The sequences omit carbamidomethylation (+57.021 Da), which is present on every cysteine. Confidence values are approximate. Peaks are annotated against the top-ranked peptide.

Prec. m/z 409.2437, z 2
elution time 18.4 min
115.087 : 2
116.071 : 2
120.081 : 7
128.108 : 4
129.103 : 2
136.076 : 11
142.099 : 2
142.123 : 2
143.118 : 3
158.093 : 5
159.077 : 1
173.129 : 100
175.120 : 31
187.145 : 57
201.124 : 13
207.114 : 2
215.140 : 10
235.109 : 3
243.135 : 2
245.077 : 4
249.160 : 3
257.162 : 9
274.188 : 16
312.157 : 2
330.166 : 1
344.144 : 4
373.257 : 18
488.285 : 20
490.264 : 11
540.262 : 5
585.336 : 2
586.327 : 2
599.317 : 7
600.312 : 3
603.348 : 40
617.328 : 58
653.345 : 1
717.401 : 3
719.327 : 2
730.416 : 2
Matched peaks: 175.12 [y1]; 274.19 [y2]; 490.26 [y4]; 603.35 [y5]; 215.14 [b2]; 158.09 [y1-NH3]; 257.16 [y2-NH3]; 585.34 [y5-H2O]; 586.33 [y5-NH3]; 187.15 [a2]; 312.16 [LSE-H2O internal]; 330.17 [LSE internal]
Suggested sequence: TILSEVR
Confidence: good
Competing matches: n/a
Modifications: none; Molecular formula: C35H64N10O12; Precursor mass error: +2.8 ppm; Backbone bonds with an ion: 4 of 6; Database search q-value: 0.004; Protein match: Protein O-mannosyl-transferase 1 (POMT1, Q9Y6A1); Protein positions: 460-466; Taxon: Homo sapiens; Stretches of unproven order: T1-I2, S4-E5

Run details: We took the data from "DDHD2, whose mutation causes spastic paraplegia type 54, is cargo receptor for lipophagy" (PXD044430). This one is from Homo sapiens. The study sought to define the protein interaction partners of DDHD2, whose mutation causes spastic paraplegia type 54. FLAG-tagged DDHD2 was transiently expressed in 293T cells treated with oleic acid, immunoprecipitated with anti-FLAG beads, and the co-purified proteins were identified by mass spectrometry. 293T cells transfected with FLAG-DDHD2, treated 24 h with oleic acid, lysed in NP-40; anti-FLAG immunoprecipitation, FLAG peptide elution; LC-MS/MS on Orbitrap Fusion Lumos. Conditions of this sample: strain: 293T; material: cell lysate; genotype: FLAG-DDHD2 overexpression; treatment: oleic acid; extract: anti-FLAG immunoprecipitation. Enzyme: trypsin. Fragmentation: HCD; instrument: Orbitrap Fusion Lumos.